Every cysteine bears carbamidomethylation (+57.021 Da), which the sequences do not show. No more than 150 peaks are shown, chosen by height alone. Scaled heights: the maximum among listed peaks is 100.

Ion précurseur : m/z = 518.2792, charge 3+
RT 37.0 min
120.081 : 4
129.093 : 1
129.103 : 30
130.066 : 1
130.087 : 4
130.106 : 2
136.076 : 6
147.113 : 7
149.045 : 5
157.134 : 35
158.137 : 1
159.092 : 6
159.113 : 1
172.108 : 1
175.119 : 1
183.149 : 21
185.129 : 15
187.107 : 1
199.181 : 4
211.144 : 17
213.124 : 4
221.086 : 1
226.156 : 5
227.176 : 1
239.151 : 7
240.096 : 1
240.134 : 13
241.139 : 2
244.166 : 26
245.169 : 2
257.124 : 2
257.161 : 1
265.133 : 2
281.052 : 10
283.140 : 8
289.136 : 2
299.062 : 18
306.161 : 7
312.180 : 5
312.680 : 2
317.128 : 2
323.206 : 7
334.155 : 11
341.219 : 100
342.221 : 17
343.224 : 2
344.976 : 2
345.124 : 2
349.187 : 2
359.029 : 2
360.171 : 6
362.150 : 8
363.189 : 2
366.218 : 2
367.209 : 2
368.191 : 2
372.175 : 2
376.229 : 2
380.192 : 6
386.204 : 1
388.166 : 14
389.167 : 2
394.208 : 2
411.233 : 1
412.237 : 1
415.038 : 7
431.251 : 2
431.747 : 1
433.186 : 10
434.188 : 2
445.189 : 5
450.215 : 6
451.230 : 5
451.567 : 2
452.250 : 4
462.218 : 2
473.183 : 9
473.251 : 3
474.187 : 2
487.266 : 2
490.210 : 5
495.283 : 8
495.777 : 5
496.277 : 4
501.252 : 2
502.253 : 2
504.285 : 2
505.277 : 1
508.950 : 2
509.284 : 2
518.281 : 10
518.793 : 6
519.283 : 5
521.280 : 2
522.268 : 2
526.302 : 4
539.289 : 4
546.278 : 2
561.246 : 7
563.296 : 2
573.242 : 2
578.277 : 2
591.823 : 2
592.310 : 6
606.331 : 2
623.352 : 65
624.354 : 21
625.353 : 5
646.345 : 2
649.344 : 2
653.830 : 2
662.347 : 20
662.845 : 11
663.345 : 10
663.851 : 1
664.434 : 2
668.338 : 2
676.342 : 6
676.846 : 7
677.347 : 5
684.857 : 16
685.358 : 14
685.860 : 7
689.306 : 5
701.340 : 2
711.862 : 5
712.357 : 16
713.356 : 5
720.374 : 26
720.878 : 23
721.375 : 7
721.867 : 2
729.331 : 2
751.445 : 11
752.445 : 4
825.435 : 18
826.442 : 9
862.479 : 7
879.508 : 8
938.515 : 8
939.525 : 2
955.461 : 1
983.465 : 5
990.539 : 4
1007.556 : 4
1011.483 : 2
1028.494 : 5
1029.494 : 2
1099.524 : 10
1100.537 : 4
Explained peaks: none
Best candidate: none found
Measured neutral mass: 1551.816 Da

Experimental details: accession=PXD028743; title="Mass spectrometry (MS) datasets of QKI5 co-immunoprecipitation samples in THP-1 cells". The biological material was derived from Homo sapiens. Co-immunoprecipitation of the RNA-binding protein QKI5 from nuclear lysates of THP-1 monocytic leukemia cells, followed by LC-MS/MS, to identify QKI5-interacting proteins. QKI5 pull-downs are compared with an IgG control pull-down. Protease for the digest: trypsin. The instrument in this experiment was Q Exactive; ions were fragmented by HCD.